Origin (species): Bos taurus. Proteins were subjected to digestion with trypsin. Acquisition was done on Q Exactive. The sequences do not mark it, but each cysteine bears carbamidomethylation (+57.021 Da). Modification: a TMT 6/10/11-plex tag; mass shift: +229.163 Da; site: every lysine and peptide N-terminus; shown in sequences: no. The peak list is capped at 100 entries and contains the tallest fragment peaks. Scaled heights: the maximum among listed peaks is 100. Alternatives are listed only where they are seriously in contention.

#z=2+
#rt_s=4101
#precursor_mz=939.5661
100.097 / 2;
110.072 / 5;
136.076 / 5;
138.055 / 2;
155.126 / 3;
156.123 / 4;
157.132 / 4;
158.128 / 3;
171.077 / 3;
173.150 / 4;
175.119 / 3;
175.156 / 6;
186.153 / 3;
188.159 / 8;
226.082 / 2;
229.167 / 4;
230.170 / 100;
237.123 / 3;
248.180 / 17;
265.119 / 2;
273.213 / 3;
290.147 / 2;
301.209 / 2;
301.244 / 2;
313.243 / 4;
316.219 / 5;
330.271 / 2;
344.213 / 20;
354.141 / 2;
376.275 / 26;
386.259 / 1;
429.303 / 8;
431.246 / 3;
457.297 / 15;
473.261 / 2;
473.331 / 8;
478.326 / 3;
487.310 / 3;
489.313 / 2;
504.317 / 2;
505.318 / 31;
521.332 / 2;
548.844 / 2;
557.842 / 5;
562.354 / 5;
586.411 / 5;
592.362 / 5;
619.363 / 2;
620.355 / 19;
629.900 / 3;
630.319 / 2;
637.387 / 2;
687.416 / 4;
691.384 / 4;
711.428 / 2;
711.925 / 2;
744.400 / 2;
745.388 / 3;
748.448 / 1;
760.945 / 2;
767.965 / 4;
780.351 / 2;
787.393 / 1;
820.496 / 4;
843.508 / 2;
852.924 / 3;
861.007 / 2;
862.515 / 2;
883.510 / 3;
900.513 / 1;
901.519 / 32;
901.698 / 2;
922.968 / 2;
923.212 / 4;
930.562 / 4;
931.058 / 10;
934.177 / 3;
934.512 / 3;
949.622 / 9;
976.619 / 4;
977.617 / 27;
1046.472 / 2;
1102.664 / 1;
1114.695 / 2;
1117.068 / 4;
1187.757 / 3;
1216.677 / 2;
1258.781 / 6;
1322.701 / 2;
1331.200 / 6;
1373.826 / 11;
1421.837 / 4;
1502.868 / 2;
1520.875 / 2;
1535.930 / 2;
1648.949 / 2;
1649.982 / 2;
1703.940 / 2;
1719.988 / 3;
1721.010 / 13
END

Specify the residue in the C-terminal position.
Lysine [K].

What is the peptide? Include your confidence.
NLYKPLADEK
Confidence: 99%
Other contenders: none in contention

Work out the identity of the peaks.
ion	m/z
imm Y	136.08
whole tag	230.17
a1	316.22
b1	344.21
y1	376.28
a2	429.30
b2	457.30
y2-18	487.31
y2	505.32
int. YK	521.33
a3	592.36
b3	620.36
b7^2	629.90
b8^2	687.42
y4	691.38
y8^2	711.43
y8^2+i	711.93
y9^2	767.97
y6-18	883.51
y6	901.52
precursor-18^2	930.56
precursor-17^2	931.06
a4	949.62
b4	977.62
b6	1187.76
b7	1258.78
b8	1373.83
y8	1421.84
b9	1502.87

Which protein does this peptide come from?
CD5 molecule like (CD5L, A6QNW7), residues 77 to 86; the same sequence is also encoded elsewhere (other genes: 1).

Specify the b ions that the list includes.
b1, b2, b3, b4, b6, b7, b8 and b9.